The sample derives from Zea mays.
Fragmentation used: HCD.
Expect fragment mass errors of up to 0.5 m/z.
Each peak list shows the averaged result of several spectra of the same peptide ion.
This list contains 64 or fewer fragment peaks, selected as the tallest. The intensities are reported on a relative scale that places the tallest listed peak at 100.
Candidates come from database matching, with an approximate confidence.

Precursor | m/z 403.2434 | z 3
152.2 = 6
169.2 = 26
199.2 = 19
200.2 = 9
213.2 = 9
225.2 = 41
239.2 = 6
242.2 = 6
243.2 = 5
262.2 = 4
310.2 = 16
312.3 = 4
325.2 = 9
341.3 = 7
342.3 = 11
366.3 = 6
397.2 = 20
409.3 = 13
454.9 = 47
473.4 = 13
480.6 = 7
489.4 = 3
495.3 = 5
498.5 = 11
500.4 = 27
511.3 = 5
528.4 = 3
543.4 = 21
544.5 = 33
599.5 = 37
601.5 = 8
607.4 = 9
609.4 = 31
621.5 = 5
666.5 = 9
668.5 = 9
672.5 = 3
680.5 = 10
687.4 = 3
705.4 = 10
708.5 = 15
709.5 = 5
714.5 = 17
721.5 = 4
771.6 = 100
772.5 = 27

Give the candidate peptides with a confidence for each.
VLSHGDVVLIR
Est. probability: 99%

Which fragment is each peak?
* 213.2 = b(2)
* 409.3 = a(4)
* 454.9 = y(8)²⁺
* 489.4 = y(9)-H2O²⁺
* 498.5 = y(9)²⁺
* 500.4 = y(4)
* 599.5 = y(5)
* 609.4 = b(6)
* 708.5 = b(7)
* 709.5 = b(7) 13C
* 714.5 = y(6)
* 771.6 = y(7)
* 772.5 = y(7) 13C

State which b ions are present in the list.
b2, b6 and b7.

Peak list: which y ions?
y4, y5, y6, y7, y8 and y9.

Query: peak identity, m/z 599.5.
What appears at m/z 599.5 is y(5), namely the last 5 residues (VVLIR), charge 1+.